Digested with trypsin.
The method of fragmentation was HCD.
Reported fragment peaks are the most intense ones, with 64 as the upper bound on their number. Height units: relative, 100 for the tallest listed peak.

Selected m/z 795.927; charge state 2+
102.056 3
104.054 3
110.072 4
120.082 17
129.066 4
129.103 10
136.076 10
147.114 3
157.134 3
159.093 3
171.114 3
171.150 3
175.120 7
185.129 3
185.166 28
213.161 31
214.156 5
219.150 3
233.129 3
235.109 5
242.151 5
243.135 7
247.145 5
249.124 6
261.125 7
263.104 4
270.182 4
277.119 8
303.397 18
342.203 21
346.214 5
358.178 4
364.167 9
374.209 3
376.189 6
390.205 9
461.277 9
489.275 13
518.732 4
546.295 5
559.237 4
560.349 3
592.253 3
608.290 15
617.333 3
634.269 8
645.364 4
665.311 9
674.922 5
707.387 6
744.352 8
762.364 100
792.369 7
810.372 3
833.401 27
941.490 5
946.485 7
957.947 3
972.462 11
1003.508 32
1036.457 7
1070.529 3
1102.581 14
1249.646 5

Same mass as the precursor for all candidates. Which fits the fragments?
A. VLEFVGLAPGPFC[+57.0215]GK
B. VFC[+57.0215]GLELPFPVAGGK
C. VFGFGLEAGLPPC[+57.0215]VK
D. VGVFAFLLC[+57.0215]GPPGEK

Result: A, VLEFVGLAPGPFC[+57.0215]GK. Compare the matched b and y ions: 14 for A, 2 for B, 2 for C and 1 for D.

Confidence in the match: 99%
Annotated peaks: y1 +K 147.114, y3 +C[+57.0215]G 364.167, y5 +PF 608.290, y6 +G 665.311, y7 +P 762.364, y8 +A 833.401, y9 +L 946.485, y10 +G 1003.508, y11 +V 1102.581, y12 +F 1249.646, b2 +VL 213.161, b3 +E 342.203, b4 +F 489.275, b6 +VG 645.364, y1-H2O 129.103, a2 185.166, a4 461.277, int LA-CO 157.134, int GL 171.114, int LA 185.129, int FV-CO 219.150, int GLA 242.151, int LE 243.135, int FV 247.145, int EF-CO 249.124, int VGL 270.182, int EF 277.119, int EFV-H2O 358.178, int EFV 376.189, int LEF 390.205, int PGPFC[+57.0215] 559.237, immonium E 102.056, immonium F 120.082